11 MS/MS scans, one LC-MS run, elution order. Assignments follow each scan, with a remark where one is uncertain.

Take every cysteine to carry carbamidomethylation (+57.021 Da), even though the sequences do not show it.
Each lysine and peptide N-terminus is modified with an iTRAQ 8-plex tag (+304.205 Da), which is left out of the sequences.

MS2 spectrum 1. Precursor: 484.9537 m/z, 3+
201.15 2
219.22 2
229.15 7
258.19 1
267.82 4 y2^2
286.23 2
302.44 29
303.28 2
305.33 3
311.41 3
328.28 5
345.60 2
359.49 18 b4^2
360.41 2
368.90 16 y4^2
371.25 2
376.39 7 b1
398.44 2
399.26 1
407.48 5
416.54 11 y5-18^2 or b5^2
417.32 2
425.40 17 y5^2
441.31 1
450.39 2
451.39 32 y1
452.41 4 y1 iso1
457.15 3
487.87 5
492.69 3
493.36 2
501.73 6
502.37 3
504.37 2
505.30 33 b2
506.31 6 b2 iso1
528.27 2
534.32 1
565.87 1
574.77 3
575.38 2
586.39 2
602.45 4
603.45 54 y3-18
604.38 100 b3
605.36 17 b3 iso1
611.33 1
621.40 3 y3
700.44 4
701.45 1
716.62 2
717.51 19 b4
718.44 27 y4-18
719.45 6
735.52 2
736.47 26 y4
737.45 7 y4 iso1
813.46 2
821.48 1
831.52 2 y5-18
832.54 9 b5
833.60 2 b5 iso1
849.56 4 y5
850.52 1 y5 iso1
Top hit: AEVLDST(-18.01)K
Match confidence: 0.80
Next best: AEVLDS(-18.01)TK 0.05
The site of the modification is ambiguous.
Measured neutral mass: 1451.839 Da

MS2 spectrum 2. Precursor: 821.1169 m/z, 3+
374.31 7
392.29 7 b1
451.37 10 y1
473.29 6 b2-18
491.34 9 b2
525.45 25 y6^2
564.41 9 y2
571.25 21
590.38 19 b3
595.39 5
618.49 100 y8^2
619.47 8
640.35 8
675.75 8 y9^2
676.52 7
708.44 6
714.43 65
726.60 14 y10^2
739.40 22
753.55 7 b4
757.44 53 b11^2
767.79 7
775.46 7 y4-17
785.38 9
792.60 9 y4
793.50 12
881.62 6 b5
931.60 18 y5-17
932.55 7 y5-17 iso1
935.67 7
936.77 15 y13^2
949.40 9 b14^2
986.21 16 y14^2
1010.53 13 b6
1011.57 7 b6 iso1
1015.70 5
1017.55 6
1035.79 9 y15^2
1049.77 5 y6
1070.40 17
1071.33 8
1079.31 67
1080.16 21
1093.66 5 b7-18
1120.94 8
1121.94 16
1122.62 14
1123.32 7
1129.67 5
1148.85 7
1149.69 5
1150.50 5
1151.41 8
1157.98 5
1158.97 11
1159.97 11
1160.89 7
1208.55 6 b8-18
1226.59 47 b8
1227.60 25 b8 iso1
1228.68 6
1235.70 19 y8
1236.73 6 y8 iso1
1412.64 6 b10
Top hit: SVVYQETN(+0.98)GETRVEIK
Match confidence: 0.99
Chemical formula: C93[13C]14H177N27[15N]2O36
Explained intensity: 54%
Measured neutral mass: 2460.329 Da

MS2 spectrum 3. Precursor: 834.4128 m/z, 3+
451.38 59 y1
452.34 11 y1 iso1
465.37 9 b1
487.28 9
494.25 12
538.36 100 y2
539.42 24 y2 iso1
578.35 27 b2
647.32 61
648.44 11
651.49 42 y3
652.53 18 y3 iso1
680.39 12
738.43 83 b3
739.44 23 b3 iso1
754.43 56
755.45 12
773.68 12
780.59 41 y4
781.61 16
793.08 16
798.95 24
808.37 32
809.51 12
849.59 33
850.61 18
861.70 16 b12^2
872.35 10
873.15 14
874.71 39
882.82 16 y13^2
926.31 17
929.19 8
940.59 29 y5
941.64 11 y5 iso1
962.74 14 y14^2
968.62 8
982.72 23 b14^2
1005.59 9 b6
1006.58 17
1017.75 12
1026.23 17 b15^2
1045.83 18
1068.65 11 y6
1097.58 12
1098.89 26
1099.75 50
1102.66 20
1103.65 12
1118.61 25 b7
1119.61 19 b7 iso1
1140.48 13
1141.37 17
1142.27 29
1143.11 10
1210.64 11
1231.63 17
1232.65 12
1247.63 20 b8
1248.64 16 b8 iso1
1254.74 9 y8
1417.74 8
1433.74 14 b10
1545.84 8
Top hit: CICPP(+15.99)GLEGEQCELSK
Match confidence: 0.70
Measured neutral mass: 2500.217 Da

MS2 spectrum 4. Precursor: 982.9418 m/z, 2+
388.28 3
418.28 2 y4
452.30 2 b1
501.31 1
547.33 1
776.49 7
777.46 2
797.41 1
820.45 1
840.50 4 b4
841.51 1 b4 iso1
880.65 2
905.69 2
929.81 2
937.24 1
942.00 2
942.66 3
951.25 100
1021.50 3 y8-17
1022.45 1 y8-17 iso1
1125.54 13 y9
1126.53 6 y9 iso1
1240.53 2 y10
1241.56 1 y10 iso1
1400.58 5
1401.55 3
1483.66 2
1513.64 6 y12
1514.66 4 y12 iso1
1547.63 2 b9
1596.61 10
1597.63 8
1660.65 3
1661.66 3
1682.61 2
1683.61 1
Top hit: M(+15.99)LCDSW(+31.99)CIEAATR
Match confidence: 0.40
Measured neutral mass: 1963.869 Da

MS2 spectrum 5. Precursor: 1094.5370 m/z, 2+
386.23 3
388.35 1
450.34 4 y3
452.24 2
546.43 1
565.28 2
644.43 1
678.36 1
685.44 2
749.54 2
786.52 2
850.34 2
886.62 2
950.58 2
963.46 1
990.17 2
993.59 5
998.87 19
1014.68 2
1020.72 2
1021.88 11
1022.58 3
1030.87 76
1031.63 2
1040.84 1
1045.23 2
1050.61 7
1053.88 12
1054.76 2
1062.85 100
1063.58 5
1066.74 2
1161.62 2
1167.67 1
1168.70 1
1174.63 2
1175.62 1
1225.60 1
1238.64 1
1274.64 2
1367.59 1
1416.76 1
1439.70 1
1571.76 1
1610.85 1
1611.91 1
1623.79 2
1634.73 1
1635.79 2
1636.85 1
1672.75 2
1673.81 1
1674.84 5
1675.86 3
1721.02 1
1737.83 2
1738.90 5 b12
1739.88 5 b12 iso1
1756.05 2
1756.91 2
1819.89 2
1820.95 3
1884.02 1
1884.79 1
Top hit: M(+31.99)QQLEQMLTALDQM(+15.99)R
Match confidence: 0.20
Next best: MQQLEQM(+31.99)LTALDQM(+15.99)R 0.15
The site of the modification is ambiguous.
Measured neutral mass: 2187.059 Da

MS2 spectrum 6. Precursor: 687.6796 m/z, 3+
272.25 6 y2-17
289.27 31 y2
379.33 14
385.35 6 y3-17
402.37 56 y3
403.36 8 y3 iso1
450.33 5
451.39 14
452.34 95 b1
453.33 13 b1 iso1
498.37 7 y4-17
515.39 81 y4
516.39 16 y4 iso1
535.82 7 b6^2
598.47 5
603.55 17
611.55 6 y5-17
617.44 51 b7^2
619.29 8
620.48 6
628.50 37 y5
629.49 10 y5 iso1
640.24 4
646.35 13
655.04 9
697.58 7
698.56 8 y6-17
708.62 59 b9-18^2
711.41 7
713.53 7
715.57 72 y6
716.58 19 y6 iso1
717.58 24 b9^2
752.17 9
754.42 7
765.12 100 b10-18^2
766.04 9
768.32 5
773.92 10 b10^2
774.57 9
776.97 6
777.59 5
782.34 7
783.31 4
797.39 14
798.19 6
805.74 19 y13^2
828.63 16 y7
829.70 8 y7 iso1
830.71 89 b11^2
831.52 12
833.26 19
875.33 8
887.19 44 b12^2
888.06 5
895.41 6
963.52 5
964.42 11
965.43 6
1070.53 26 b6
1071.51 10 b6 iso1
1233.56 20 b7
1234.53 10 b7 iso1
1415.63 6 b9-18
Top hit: M(+15.99)P(+15.99)CTEDYLSLILNR
Match confidence: 0.70
Measured neutral mass: 2060.017 Da

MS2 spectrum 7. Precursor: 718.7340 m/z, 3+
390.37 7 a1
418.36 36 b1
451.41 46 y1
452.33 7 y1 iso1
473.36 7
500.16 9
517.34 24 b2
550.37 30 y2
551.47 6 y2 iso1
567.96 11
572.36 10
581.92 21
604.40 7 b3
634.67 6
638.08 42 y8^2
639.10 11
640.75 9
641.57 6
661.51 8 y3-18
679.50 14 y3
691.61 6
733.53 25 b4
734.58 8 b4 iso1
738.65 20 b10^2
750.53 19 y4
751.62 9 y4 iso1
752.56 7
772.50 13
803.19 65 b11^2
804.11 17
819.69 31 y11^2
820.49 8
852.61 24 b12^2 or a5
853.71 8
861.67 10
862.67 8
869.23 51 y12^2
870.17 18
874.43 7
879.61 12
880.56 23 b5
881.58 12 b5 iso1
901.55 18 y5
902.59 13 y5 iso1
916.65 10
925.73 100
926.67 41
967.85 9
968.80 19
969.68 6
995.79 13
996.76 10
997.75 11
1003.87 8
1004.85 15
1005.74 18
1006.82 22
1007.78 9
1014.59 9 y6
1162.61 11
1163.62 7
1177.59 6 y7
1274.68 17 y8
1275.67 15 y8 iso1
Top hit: LVSEFPYIEAEVK with a sodium ion in place of a proton (+21.982 Da); the site is not settled
Match confidence: 0.90
Measured neutral mass: 2153.180 Da

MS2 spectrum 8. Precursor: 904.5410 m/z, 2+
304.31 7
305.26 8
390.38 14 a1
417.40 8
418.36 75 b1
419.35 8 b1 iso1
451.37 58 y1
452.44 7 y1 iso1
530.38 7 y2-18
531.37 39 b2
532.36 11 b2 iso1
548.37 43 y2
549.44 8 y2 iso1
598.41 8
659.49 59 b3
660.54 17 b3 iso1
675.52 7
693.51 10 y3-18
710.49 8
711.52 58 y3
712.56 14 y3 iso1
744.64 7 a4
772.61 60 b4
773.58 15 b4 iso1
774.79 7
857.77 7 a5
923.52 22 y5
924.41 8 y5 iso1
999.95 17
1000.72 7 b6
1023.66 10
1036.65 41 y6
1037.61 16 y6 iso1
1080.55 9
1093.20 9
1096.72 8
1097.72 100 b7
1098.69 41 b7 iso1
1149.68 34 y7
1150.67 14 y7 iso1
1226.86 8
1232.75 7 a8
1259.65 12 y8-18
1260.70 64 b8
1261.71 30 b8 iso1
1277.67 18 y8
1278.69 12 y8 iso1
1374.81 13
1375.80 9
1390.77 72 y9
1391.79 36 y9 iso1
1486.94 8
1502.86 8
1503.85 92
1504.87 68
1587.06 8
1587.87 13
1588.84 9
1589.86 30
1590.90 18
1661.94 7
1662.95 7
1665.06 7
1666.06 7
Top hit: IIQLLDD(-18.01)YPK
Match confidence: 0.80
Next best: IIQLLD(-18.01)DYPK 0.10
The site of the modification is ambiguous.
Measured neutral mass: 1807.067 Da

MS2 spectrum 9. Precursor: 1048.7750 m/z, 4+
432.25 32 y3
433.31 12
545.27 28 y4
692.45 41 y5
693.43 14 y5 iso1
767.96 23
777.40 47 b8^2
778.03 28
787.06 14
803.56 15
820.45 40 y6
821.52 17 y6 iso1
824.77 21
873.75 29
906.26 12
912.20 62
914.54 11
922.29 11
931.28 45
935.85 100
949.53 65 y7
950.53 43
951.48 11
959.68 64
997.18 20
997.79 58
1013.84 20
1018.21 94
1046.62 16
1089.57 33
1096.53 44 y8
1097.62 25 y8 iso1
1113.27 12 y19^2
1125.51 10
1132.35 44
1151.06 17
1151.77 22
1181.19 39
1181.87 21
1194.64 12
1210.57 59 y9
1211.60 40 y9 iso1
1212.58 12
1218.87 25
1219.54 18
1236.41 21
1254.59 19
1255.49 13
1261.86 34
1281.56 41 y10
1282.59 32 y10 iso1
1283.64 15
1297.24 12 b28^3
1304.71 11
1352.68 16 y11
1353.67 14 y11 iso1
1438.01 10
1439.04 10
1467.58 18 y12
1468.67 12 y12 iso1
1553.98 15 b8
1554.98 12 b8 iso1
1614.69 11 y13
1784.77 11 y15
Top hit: QVLKFTLDCTH(+15.99)PVEDGIM(+15.99)DAANFEQFLQER
Match confidence: 0.35
Next best: QVLKFTLDCTHP(+15.99)VEDGIM(+15.99)DAANFEQFLQER 0.30; QVLKFTLDCTH(+15.99)P(+15.99)VEDGIMDAANFEQFLQER 0.05
The site of the modification is ambiguous.
Measured neutral mass: 4191.071 Da

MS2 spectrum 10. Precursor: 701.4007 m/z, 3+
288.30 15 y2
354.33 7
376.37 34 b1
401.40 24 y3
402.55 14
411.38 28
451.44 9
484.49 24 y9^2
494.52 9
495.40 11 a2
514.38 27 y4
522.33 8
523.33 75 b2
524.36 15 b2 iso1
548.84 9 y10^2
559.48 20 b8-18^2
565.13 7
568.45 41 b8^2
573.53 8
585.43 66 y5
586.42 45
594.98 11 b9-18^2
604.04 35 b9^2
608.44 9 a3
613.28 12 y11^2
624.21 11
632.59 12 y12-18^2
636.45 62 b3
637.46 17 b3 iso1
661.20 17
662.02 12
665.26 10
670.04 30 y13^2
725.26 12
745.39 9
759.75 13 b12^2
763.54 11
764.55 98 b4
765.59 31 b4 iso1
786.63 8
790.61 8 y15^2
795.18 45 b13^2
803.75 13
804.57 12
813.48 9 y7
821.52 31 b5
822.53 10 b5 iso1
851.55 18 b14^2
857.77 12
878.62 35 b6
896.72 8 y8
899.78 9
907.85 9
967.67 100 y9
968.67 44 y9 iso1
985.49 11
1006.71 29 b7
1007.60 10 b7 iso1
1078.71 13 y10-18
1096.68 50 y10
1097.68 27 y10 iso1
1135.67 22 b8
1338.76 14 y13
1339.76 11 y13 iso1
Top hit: AFLQGGQEAT(-18.01)DIALLLR
Match confidence: 0.80
Next best: AFLQGGQEATD(-18.01)IALLLR 0.10
The site of the modification is ambiguous.
Measured neutral mass: 2101.180 Da

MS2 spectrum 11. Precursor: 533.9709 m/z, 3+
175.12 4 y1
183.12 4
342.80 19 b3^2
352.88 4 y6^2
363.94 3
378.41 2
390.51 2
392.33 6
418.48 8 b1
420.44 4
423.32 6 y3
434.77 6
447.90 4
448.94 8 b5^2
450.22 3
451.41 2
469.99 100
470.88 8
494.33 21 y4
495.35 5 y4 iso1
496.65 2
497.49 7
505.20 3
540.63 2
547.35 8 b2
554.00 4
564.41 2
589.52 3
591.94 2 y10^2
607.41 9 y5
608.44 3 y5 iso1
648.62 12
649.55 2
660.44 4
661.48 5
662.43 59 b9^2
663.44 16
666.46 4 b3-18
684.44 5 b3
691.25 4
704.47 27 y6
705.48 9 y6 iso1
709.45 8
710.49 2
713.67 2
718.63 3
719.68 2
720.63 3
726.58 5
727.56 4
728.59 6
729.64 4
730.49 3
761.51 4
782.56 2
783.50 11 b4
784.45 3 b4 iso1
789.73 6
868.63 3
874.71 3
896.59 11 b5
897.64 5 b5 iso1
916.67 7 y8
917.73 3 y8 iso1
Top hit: LEDVLPLAFTR + a sodium ion in place of a proton (+21.982 Da) (site open)
Match confidence: 0.90
Measured neutral mass: 1598.891 Da

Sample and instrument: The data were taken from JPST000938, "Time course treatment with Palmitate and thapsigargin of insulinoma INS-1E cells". Organism: Rattus rattus. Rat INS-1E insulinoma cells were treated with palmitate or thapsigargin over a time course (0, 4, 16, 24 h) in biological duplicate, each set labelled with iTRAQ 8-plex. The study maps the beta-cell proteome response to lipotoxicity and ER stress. Conditions of this sample: material: INS-1E insulinoma cells; strain: INS-1E. The protease used was trypsin. Acquired on LTQ Orbitrap Velos with CID. Fragment m/z values are accurate only to about 0.5.